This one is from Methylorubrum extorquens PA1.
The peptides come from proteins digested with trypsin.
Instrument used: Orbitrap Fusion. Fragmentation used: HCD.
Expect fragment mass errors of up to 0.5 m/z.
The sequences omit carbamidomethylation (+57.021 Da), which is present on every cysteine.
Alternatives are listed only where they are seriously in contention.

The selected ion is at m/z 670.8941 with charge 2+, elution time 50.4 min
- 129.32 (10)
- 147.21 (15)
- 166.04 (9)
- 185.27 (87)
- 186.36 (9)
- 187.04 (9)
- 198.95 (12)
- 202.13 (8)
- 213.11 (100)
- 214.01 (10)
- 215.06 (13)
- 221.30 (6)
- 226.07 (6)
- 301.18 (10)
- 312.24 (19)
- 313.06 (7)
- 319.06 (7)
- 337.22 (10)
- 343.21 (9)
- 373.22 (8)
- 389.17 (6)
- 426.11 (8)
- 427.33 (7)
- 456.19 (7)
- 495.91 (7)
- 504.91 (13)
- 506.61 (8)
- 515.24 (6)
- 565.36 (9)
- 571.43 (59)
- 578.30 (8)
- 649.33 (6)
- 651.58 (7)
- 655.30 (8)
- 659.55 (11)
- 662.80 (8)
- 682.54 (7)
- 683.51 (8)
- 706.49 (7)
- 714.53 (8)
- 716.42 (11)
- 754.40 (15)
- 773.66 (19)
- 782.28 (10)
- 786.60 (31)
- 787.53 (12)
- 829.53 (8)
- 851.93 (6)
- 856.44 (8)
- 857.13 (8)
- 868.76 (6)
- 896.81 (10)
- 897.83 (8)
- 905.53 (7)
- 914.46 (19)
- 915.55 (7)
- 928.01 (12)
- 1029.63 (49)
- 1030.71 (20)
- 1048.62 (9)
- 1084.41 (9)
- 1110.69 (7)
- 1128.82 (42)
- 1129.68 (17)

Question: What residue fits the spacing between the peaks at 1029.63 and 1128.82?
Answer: The two peaks differ by 99.19; this matches valine (V), residue mass 99.07.

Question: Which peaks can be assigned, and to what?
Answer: 147.21 y1; 185.27 a2; 213.11 b2; 312.24 b3; 373.22 y3; 515.24 y9^2; 571.43 y5; 682.54 y6-NH3; 786.60 y7; 787.53 y7 13C; 914.46 y8; 915.55 y8 13C; 1029.63 y9; 1030.71 y9 13C; 1110.69 y10-H2O; 1128.82 y10; 1129.68 y10 13C

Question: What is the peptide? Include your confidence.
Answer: IVVDQSQPTLIK - 99%

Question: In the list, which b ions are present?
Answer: b2 and b3.